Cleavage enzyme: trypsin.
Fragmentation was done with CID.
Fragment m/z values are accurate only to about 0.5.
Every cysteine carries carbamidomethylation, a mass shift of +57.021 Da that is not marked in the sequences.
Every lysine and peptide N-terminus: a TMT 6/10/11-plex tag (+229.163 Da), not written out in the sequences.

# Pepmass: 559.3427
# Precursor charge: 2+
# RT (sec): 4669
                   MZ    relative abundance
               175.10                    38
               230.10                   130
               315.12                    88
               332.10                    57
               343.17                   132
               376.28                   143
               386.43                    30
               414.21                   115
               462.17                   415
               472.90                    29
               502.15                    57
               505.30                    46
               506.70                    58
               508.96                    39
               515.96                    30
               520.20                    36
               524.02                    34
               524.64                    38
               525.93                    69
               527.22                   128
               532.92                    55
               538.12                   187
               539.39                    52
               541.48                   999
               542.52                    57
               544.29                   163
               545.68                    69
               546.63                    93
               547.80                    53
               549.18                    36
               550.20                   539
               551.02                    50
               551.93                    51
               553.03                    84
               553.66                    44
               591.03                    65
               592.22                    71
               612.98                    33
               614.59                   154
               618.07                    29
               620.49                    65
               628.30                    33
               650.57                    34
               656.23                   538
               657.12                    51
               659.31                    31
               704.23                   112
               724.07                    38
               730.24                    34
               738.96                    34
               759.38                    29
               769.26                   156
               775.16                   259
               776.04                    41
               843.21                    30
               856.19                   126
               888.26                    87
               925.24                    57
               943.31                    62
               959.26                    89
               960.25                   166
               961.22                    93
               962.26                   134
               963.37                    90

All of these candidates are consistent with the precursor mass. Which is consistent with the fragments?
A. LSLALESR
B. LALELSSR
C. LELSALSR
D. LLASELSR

B = LALELSSR.

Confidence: confident
Peak labels: 175.10 -> y1, 315.12 -> a1, 332.10 -> y3-NH3, 343.17 -> b1, 414.21 -> b2, 462.17 -> y4, 527.22 -> b3, 550.20 -> precursor-H2O²⁺, 591.03 -> y5, 628.30 -> a4, 656.23 -> b4, 657.12 -> b4 iso1, 704.23 -> y6, 769.26 -> b5, 775.16 -> y7, 776.04 -> y7 iso1, 856.19 -> b6, 943.31 -> b7